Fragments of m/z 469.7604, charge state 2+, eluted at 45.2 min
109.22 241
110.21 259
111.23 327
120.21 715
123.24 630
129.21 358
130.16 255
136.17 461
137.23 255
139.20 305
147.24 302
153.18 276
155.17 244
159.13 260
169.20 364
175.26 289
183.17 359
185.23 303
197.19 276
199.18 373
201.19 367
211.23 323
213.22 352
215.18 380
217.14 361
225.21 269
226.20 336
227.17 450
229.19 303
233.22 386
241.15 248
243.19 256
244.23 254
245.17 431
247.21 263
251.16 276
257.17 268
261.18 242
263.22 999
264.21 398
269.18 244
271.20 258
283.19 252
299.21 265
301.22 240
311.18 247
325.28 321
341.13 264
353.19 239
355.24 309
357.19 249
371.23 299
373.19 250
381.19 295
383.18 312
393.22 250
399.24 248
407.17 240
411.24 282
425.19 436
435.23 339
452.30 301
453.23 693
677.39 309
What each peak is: nothing assigned
Rank 1: unknown
Precursor neutral mass: 937.506 Da

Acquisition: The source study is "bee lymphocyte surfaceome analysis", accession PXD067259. This sample is of Apis mellifera origin. Sample conditions: material: hemocytes; extract: cell-surface tryptic shaving peptides. The digest was prepared with trypsin. The measurements used Orbitrap Exploris 240 as the mass spectrometer and HCD for fragmentation. Low-resolution MS/MS; allow 0.5 m/z on fragment masses.